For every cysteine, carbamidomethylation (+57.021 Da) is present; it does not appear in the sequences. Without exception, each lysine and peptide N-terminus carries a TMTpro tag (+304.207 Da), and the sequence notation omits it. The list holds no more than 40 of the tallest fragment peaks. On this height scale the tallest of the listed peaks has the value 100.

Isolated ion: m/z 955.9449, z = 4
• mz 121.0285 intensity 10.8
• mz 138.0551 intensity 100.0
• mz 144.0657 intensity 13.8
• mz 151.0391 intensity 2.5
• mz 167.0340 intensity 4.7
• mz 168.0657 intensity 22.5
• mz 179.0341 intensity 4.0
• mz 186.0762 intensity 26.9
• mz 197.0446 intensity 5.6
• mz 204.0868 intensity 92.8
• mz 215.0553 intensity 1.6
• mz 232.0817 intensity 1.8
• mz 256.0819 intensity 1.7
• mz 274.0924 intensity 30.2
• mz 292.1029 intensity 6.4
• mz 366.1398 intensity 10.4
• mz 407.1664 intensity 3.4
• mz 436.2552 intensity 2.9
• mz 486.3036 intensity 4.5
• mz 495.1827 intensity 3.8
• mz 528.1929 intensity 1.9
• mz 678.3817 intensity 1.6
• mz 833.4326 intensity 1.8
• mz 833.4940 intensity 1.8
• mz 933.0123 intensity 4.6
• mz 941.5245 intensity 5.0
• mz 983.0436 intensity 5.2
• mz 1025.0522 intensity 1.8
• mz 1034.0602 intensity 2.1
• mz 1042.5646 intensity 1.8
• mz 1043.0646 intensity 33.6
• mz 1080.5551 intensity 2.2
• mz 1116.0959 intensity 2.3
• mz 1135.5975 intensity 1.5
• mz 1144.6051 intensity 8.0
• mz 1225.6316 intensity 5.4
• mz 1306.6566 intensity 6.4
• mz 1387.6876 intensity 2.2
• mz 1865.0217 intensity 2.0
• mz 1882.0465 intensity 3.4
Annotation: 486.3036 y4 | 833.4940 y7 | 436.2552 b1 | 678.3817 b3 | 138.0551 oxonium HexNAc fragment | 144.0657 oxonium HexNAc fragment | 168.0657 oxonium HexNAc-2H2O | 186.0762 oxonium HexNAc-H2O | 204.0868 oxonium HexNAc | 274.0924 oxonium NeuAc-H2O | 292.1029 oxonium NeuAc | 366.1398 oxonium HexHexNAc | 528.1929 oxonium Hex2HexNAc | 941.5245 Y0++ | 1043.0646 Y1++ | 1116.0959 Y1+Fuc++ | 1144.6051 Y2++ | 1225.6316 Y3++ | 1306.6566 Y4++ | 1387.6876 Y5++ | 1882.0465 Y0
Rank 1: MIEN[+1938.7087]GSLSFLPTLR - fairly high
PTMs: an N-glycan of composition HexNAc5Hex3Fuc1NeuAc1 on N4 | Elemental formula: C153[13C]7H263N25[15N]2O76S | Share of listed intensity explained: 86% | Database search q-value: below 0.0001 | Source protein: Biglycan (BGN, P21810) | Position in protein: 267-280 | Measured neutral mass: 3819.750 Da | Order not shown by the fragments: I2-E3, N4-L7, S8-L10, P11-R14

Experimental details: The biological source of the sample is Homo sapiens. Guanidine HCl extracts of valve leaflets; reduction, alkylation, trypsin/LysC digestion, C18 cleanup, TMTpro 16plex labelling, HILIC-Z glycopeptide enrichment into 16 fractions; nanoLC C18 on Orbitrap Ascend with HCD-alt-EThcD. Sample details: material: aortic valve leaflet; extract: guanidine HCl extract, glycopeptide enriched (HILIC-Z); multiplexed groups: control valve, noncalcified and calcified regions of diseased valve, pooled reference. Digestion: trypsin. MS/MS on Orbitrap Ascend, fragmentation by HCD.